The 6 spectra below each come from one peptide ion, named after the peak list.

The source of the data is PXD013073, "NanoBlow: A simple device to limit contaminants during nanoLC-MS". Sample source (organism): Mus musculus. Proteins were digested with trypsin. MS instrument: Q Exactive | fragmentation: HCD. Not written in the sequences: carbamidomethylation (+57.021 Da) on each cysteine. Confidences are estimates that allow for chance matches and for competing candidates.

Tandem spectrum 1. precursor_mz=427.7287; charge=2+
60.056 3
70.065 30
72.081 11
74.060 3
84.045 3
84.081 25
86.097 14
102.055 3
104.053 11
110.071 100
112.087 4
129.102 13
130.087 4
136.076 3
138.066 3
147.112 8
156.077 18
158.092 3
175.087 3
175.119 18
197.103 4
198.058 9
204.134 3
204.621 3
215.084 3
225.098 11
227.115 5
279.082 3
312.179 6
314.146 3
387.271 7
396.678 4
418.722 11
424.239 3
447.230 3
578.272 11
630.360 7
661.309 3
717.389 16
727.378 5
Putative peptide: HSQDVLR - 0.95
Organism: Mus musculus
Peak assignments:
110.071 H immonium
175.119 y1
717.389 y6
86.097 L/I immonium
72.081 V immonium
418.722 precursor-H2O²⁺
225.098 b2
630.360 y5
387.271 y3
112.087 R-NH3 immonium
197.103 a2
158.092 y1-NH3
84.045 Q-NH3 immonium

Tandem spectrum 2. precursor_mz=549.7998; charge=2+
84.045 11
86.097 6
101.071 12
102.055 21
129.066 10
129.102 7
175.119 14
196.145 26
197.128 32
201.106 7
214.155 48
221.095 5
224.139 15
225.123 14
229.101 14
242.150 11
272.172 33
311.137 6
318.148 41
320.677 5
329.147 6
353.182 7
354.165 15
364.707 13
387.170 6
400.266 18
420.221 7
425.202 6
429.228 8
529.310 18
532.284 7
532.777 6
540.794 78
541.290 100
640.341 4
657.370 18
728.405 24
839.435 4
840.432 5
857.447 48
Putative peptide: QIEAQEKPR - 0.99
Organism: Mus musculus
Peak assignments:
541.290 precursor-NH3²⁺
540.794 precursor-H2O²⁺
857.447 y7
214.155 a2
272.172 y2
728.405 y6
102.055 E immonium
400.266 y3
657.370 y5
529.310 y4
354.165 b3-NH3
224.139 b2-H2O
175.119 y1
225.123 b2-NH3
364.707 y6²⁺
101.071 a1
242.150 b2
84.045 E-H2O immonium
429.228 y7²⁺
353.182 b3-H2O
420.221 y7-H2O²⁺
86.097 L/I immonium
425.202 b4-NH3
329.147 internal EAQ
311.137 internal EAQ-H2O
320.677 y5-NH3²⁺
640.341 y5-NH3
839.435 y7-H2O

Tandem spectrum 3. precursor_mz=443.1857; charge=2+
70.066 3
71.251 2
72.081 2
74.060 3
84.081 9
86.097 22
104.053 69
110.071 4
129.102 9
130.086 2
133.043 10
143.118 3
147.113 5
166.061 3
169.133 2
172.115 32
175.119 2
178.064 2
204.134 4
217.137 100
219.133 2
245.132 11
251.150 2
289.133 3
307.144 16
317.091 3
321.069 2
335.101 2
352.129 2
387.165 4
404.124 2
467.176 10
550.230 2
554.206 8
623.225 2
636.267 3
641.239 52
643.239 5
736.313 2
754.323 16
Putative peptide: MLSSCCK - 0.99
Organism: Mus musculus
Peak assignments:
217.137 a2
104.053 M immonium
641.239 y5
86.097 L/I immonium
307.144 y2
754.323 y6
245.132 b2
467.176 y3
133.043 C(cam) immonium
84.081 K-NH3 immonium
129.102 y1-H2O
554.206 y4
147.113 y1
317.091 internal SSC-H2O
289.133 y2-H2O
623.225 y5-H2O
130.086 y1-NH3
335.101 internal SSC
321.069 internal CC
736.313 y6-H2O

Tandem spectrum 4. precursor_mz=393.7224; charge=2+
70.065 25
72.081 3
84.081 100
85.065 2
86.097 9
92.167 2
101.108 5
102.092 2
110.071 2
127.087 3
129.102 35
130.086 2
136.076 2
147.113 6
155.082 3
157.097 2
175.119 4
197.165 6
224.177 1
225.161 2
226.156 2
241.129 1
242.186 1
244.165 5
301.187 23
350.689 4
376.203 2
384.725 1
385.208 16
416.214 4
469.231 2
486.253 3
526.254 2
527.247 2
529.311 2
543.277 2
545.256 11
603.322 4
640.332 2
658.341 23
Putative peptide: KLEDGPK - 0.99
Organism: Mus musculus
Peak assignments:
84.081 K-NH3 immonium
129.102 y1-H2O
70.065 P immonium
658.341 y6
301.187 y3
385.208 precursor-NH3²⁺
545.256 y5
86.097 L/I immonium
147.113 y1
244.165 y2
101.108 a1
416.214 y4
155.082 internal GP
486.253 b4
127.087 internal GP-CO
527.247 y5-H2O
130.086 y1-NH3
469.231 b4-NH3
225.161 b2-NH3
543.277 b5
640.332 b6
526.254 b5-NH3
226.156 y2-H2O
224.177 b2-H2O
242.186 b2

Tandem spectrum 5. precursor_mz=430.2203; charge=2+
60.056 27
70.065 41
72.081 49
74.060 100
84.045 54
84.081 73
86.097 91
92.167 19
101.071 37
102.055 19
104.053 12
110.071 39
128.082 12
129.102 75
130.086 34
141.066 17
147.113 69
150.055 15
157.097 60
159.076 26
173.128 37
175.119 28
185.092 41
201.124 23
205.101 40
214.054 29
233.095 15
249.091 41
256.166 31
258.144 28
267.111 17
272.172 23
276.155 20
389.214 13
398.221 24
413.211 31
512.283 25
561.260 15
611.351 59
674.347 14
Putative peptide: TM(ox)VVHEK - 0.99
Organism: Mus musculus
Peak assignments:
74.060 a1
129.102 y1-H2O
84.081 K-NH3 immonium
147.113 y1
611.351 y5
84.045 E-H2O immonium
72.081 V immonium
249.091 b2
185.092 b2-CH4SO
110.071 H immonium
130.086 y1-NH3
413.211 y3
258.144 y2-H2O
512.283 y4
398.221 precursor-CH4SO²⁺
276.155 y2
102.055 E immonium
104.053 M immonium

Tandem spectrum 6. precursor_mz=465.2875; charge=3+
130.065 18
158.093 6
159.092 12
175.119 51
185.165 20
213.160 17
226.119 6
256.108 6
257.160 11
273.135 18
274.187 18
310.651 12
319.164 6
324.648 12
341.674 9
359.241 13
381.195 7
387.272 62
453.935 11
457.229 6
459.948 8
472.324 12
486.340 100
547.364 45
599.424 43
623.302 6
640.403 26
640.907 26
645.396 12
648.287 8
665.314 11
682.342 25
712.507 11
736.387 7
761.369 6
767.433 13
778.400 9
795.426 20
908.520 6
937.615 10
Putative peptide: NWRPQLLVLVR - 0.99
Organism: Mus musculus
Peak assignments:
486.340 y4
387.272 y3
175.119 y1
547.364 y9²⁺
599.424 y5
640.907 y10²⁺ M+1
640.403 y10²⁺
682.342 b5
795.426 b6
185.165 internal LV-CO
274.187 y2
273.135 a2
213.160 internal LV
767.433 a6
159.092 W immonium
665.314 b5-NH3
712.507 y6
257.160 y2-NH3
937.615 y8
778.400 b6-NH3
341.674 b5²⁺
457.229 b3
226.119 internal PQ
158.093 y1-NH3